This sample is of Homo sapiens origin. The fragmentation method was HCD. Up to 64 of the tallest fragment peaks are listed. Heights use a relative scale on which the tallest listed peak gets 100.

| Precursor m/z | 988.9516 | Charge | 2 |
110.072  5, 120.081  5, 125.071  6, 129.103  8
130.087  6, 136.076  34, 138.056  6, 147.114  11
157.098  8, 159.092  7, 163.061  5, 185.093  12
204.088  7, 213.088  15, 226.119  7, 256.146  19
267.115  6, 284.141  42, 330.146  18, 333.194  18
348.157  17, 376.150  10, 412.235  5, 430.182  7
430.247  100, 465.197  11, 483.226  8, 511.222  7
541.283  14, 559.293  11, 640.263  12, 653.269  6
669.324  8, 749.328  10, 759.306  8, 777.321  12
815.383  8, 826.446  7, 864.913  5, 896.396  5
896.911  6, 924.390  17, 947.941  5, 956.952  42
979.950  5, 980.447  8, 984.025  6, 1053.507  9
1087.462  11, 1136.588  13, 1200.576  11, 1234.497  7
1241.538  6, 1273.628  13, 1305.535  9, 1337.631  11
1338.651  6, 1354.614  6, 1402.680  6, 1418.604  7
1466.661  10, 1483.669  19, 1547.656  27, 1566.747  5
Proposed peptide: SPYYEHFYM[+15.9949]ALEPWK (0.99)
Elemental formula: C96H125N19O25S | Precursor error: +3.6 ppm | Explained intensity: 85% | Bonds covered: 13 of 14 | Protein: Protein O-glucosyltransferase 3 (POGLUT3, Q7Z4H8) | Position in protein: 397-411 | Neutral mass: 1975.889 Da
Peak annotations:
imm(H): 110.072
imm(F): 120.081
y1-H2O: 129.103
y1-NH3: 130.087
imm(Y): 136.076
y1: 147.114
a2: 157.098
imm(W): 159.092
b2: 185.093
int PW-CO: 256.146
int PW: 284.141
b3-H2O: 330.146
y2: 333.194
b3: 348.157
y3-H2O: 412.235
y3: 430.247
a4: 483.226
b4: 511.222
y4-H2O: 541.283
y4: 559.293
b5: 640.263
b10 2+: 653.269
y10 2+: 669.324
a6: 749.328
b6-H2O: 759.306
b6: 777.321
y12 2+: 815.383
y7-CH4SO: 826.446
y13-CH4SO 2+: 864.913
a7: 896.396
y13 2+: 896.911
b7: 924.390
prec-CH4SO 2+: 956.952
prec-H2O 2+: 979.950
prec-NH3 2+: 980.447
y8: 1053.507
b8: 1087.462
y9-CH4SO: 1136.588
y9: 1200.576
b9: 1234.497
b10-CH4SO: 1241.538
b10: 1305.535
y10: 1337.631
b11-CH4SO: 1354.614
y11-CH4SO: 1402.680
b11: 1418.604
y11: 1466.661
b12-CH4SO: 1483.669
b12: 1547.656